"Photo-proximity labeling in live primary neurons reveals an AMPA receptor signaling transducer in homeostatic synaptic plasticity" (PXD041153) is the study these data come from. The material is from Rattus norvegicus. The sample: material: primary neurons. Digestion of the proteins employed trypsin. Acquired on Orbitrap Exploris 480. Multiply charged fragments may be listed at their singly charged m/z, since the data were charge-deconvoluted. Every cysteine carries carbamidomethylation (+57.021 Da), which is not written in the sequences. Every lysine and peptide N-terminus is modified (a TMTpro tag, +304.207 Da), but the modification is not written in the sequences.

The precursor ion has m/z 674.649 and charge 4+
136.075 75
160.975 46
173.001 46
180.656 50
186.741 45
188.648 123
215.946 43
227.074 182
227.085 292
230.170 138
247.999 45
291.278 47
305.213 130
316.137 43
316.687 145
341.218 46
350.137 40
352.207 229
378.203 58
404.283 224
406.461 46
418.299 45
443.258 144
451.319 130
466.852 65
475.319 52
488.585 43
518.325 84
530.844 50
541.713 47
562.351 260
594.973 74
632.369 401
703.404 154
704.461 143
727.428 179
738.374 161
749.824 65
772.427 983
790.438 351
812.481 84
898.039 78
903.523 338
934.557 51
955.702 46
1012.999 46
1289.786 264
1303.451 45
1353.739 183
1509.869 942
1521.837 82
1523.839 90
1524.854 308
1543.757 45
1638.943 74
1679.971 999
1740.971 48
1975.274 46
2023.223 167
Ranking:
1) VNNASLIGLGYTQSLRPGVK - confident, 99%
Elemental formula: C108[13C]14H205N29[15N]4O34 | Matched intensity: 56% | Cleavages seen: 12 of 19 | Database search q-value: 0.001 | Protein match: Non-selective voltage-gated ion channel VDAC3 (Vdac3, Q9R1Z0) | Measured neutral mass: 2694.567 Da
Marked peaks: immonium Y (136.075), intact tag (305.213), int. IGLG (341.218), b1 (404.283), y1 (451.319), b2 (518.325), y7++ (530.844), b3 (632.369), b4 (703.404), y4 (704.461), b5-H2O (772.427), b5 (790.438), b6 (903.523), y9 (1289.786), y11 (1509.869), y13 (1679.971)